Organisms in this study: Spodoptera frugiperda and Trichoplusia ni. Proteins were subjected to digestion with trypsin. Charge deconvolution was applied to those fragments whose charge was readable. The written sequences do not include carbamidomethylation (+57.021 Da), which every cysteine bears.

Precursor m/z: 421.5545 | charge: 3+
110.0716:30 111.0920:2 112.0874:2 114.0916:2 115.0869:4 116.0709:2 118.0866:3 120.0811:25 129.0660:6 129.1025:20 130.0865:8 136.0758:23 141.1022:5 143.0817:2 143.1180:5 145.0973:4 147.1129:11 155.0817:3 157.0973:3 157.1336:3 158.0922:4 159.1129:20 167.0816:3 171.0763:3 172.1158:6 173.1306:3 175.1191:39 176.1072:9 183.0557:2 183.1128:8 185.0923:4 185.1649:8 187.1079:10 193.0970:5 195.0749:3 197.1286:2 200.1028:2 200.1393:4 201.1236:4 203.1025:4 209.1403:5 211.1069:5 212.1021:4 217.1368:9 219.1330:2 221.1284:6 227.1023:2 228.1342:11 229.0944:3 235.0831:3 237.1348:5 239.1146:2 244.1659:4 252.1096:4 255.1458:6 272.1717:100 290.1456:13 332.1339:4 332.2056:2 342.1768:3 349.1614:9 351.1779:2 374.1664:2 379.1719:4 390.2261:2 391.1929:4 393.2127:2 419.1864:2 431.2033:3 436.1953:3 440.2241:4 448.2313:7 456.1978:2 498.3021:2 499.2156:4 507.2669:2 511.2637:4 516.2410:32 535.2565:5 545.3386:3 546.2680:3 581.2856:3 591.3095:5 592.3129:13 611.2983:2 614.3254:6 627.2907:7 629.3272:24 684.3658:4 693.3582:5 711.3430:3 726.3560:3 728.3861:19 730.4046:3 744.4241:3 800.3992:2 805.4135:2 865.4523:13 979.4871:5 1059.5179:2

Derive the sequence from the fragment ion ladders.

Taking the precursor at m/z 421.5545 with its charge of 3+, we get a neutral mass of 1261.642 Da.

For the y series, read from the C-terminus and start from water plus a proton (19.018):
y1 175.1191: +156.1013 = R
y2 290.1456: +115.0265 = D
y3 419.1864: +129.0408 = E
y4 516.2410: +97.0546 = P
y5 629.3272: +113.0862 = L/I
y6 728.3861: +99.0589 = V
y7 865.4523: +137.0662 = H
y8 979.4871: +114.0348 = N
Difference between MH+ and the last y ion: 283.16 = residues not identified by this step

Starting from a proton (1.007), the b series reads from the N-terminus:
b2 187.1079: +186.1006 = possibly S + V
b 535.2565: +348.1486 = residues not identified by this step

The complement of y 979.4871 lies 97.06 from b 187.1079: P

Combined: {186.1006}PNHVLPEDR. These steps give only the mass of each gap. Mass does not tell L from I, so L stands for either.

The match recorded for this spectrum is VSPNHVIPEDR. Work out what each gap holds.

- VS: calculated 186.100, observed 186.1006
Its calculated mass is 1261.641 Da, and the precursor gives 1261.642.

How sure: 0.99
Assigned peaks: 175.1191 is y1, 290.1456 is y2, 419.1864 is y3, 516.2410 is y4, 629.3272 is y5, 728.3861 is y6, 865.4523 is y7, 979.4871 is y8, 187.1079 is b2, 535.2565 is b5, 158.0922 is y1-NH3, 499.2156 is y4-NH3, 1059.5179 is y9-NH3, 159.1129 is a2, 507.2669 is a5, 349.1614 is PNH internal, 351.1779 is NHV internal, 436.1953 is SPNH internal, 448.2313 is PNHV internal, 110.0716 is H immonium, 112.0874 is R-NH3 immonium